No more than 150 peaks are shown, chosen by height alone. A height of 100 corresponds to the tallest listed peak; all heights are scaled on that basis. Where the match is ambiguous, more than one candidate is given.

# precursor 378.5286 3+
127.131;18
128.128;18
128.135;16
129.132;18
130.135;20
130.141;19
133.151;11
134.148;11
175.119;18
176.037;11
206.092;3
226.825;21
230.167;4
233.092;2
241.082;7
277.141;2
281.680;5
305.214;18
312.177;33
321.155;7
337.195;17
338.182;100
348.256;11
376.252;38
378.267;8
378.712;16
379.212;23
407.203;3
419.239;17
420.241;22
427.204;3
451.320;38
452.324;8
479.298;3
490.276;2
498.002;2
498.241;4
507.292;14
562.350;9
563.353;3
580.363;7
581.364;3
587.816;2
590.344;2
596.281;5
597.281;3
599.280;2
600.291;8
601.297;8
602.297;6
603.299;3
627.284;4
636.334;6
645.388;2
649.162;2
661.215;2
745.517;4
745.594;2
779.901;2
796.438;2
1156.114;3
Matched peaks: y1+ +R (175.119) | y2+ +H (312.177) | y3+ +N[Deamidated] (427.204) | y4+ +A (498.241) | y5+ +E (627.284) | b1+ +[TMTpro]-A (376.252) | b2+ +M (507.292) | b3+ +E (636.334) | a1+ (348.256) | a2+ (479.298) | cleaved tag (305.214) | tag reporter (127.131) | tag reporter (128.128) | tag reporter (128.135) | tag reporter (129.132) | tag reporter (130.135) | tag reporter (130.141) | tag reporter (133.151) | tag reporter (134.148)
Proposed sequence: [TMTpro]-AMEAN[Deamidated]HR, probability 99%
Mods: a TMTpro tag on the N-terminus and deamidation on N5; Calculated monoisotopic mass: 1132.5620 Da; Precursor mass error: +1.8 ppm; Explained intensity: 41%; Neutral mass: 1132.564 Da; Order not shown by the fragments: none

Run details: The protein sample was treated with trypsin for digestion. Instrument used: Orbitrap Fusion Lumos.